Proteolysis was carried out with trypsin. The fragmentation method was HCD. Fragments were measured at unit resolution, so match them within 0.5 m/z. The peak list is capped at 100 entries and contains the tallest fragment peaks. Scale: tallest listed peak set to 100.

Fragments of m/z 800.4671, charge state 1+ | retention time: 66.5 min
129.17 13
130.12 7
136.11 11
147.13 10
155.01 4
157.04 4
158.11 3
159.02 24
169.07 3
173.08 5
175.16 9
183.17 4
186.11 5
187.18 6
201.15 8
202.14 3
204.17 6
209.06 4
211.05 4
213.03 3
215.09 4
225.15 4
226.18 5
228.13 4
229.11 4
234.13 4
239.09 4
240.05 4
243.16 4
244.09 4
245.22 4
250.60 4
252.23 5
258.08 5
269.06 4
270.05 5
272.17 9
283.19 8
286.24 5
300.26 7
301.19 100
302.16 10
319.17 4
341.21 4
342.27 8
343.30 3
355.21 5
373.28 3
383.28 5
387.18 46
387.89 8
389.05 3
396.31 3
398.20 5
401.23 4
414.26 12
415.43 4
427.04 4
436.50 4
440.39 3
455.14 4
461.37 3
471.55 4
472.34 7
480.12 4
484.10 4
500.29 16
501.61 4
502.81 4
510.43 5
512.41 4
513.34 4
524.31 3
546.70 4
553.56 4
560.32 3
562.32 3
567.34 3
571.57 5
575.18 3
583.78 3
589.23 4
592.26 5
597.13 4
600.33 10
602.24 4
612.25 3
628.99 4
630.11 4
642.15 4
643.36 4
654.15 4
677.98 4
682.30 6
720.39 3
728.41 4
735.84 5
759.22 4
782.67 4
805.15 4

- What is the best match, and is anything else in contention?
    TVWLPGK (firm)

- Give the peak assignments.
  129.17	y1-18
147.13	y1
301.19	y3
387.18	b3
414.26	y4
415.43	y4+i
500.29	b4
600.33	y5

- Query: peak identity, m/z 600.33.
  The annotation at m/z 600.33 is y5, which stands for the last 5 residues (WLPGK), charge 1+.

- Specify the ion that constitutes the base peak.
  The annotation at m/z 301.19 is y3, which stands for the last 3 residues (PGK), charge 1+.

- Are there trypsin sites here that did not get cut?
  Missed cleavages: none.